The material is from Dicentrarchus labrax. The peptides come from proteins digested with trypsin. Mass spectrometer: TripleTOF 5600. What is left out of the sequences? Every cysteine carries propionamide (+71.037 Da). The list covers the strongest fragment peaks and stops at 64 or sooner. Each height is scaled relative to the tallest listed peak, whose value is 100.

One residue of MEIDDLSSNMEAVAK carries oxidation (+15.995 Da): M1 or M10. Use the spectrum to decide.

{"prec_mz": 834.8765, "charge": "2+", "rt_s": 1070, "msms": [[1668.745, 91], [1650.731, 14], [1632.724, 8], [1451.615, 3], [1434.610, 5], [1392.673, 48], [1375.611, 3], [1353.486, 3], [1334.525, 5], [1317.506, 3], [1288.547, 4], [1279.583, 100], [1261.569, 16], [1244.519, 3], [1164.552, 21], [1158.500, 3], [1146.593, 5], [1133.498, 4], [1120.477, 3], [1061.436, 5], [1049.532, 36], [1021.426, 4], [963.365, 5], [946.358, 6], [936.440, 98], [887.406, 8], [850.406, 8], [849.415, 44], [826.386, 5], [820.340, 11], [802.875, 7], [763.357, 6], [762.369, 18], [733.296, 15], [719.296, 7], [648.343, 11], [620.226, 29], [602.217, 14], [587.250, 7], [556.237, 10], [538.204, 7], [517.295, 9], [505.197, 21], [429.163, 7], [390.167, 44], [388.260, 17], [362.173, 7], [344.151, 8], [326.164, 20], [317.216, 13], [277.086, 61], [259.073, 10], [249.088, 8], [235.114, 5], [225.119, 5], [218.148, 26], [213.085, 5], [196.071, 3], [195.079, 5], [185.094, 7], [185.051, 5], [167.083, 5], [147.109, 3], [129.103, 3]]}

Putting the modification on M1 matches b2 at 277.086, y9 at 936.440 and y12 at 1279.583; putting it on M10 does not. The modification lies on M1, hence M(ox)EIDDLSSNMEAVAK.

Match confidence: 99%
Ion assignments:
129.103 → y1-18
213.085 → b2-64
218.148 → y2
249.088 → a2
259.073 → b2-18
277.086 → b2
317.216 → y3
362.173 → a3
388.260 → y4
390.167 → b3
505.197 → b4
517.295 → y5
602.217 → b5-18
620.226 → b5
648.343 → y6
733.296 → b6
762.369 → y7
802.875 → parent-64^2
820.340 → b7
849.415 → y8
936.440 → y9
1021.426 → b9
1049.532 → y10
1164.552 → y11
1261.569 → y12-18
1279.583 → y12
1334.525 → b12-18
1392.673 → y13
1451.615 → b13
1668.745 → parent